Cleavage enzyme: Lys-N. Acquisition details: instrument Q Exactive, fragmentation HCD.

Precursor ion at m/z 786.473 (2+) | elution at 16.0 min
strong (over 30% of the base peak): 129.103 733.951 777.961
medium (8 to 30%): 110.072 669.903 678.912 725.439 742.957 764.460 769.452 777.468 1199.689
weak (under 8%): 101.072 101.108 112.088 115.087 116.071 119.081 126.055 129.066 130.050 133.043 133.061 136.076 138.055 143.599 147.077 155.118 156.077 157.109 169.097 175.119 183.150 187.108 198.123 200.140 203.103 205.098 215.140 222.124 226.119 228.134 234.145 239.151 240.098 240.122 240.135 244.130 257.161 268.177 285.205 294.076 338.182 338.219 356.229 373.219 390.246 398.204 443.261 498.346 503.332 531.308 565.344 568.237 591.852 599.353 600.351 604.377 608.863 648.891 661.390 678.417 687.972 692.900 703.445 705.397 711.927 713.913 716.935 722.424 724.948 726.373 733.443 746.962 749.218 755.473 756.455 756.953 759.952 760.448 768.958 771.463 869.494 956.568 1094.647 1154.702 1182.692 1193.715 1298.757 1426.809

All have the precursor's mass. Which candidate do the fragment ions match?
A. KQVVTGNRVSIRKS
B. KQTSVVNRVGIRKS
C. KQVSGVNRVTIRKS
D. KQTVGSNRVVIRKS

The answer is C. Matched b and y ions by option: 11 for A, 9 for B, 17 for C and 9 for D.

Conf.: very high, 99%
Assignments: {"y2": 234.15, "y3": 390.25, "y4": 503.33, "y5": 604.38, "y6": 703.45, "y10(2+)": 565.34, "y11(2+)": 608.86, "y13(2+)": 722.42, "b2": 257.16, "b3": 356.23, "b4": 443.26, "b6": 599.35, "b8": 869.49, "b11": 1182.69, "b11(2+)": 591.85, "b12(2+)": 669.90, "b13(2+)": 733.95, "y3-17": 373.22, "y8-17": 956.57, "y11-17": 1199.69, "y11-17(2+)": 600.35, "y12-17": 1298.76, "y13-17": 1426.81, "y13-17(2+)": 713.91, "b2-18": 239.15, "b2-17": 240.14, "b3-18": 338.22, "b12-17(2+)": 661.39, "b13-18(2+)": 724.95, "b13-17(2+)": 725.44, "a1": 101.11, "a11": 1154.70, "p-18(2+)": 777.47, "p-17(2+)": 777.96, "internal-VS-18": 169.10, "internal-VS": 187.11, "internal-QV-28": 200.14, "internal-TI": 215.14, "internal-VSG-18": 226.12, "internal-QV": 228.13, "internal-VSG": 244.13, "internal-RK": 285.21, "Q immonium": 101.07, "R-17 immonium": 112.09}